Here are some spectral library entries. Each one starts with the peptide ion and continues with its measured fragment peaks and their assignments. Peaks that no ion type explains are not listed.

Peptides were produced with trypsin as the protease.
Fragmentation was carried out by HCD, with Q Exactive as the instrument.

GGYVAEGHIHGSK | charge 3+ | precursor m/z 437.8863
143.118/19 int. VA-CO
147.113/12 y1
167.092/3 int. GH-CO
171.113/15 int. VA
173.092/28 int. AE-CO
193.097/17 int. GY-CO
195.088/15 int. GH
201.087/18 int. AE
221.092/7 int. GY
234.144/9 y2
235.144/44 int. YV-CO
251.150/3 int. HI
263.139/9 int. YV
278.113/45 b3
282.119/5 int. HGS
291.166/30 y3
306.119/6 int. EGH-H2O
308.172/9 int. GHI
324.130/7 int. EGH
339.686/10 y6 2+
368.197/33 y7 2+
410.216/8 y4-H2O
423.713/24 y8-H2O 2+
428.225/47 y4
432.719/21 y8 2+
459.237/11 y9-H2O 2+
468.238/100 y9 2+
517.773/39 y10 2+
523.297/3 y5-H2O
541.309/27 y5
678.369/13 y6
717.377/6 y7-H2O
735.388/44 y7
846.424/8 y8-H2O
864.430/26 y8
935.473/24 y9
Match confidence: 99%

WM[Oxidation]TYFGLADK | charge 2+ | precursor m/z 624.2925
147.112/24 y1
159.092/100 imm. W
244.130/8 y2-H2O
262.140/31 y2
333.177/21 y3
334.123/21 b2
435.165/5 b3
446.264/9 y4
503.283/30 y5
650.352/30 y6
813.411/36 y7
914.461/61 y8
1061.496/9 y9
Match confidence: 99%

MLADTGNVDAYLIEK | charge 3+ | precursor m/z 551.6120
147.112/19 y1
159.076/15 int. TG
172.071/5 int. GN
187.071/11 int. AD
187.108/9 int. VD-CO
207.112/11 int. AY-CO
215.102/12 int. VD
217.081/8 int. DT
217.136/78 a2
227.175/5 int. LI
235.108/22 int. AY
245.131/33 b2
249.159/11 int. YL-CO
258.145/39 y2-H2O
273.120/14 int. TGN
276.155/40 y2
277.155/22 int. YL
288.119/11 int. ADT
300.155/10 int. LAD
316.169/15 b3
348.192/28 int. AYL
350.134/69 int. DAY
388.144/5 int. DTGN
389.239/52 y3
431.196/16 b4
463.217/40 int. DAYL
502.323/51 y4
514.233/12 b5-H2O
532.245/12 b5
589.266/18 b6
665.386/48 y5
685.299/10 b7-H2O
686.280/20 b7-NH3
703.307/33 b7
736.423/70 y6
833.435/9 y7-H2O
851.449/100 y7
950.527/8 y8
Match confidence: 99%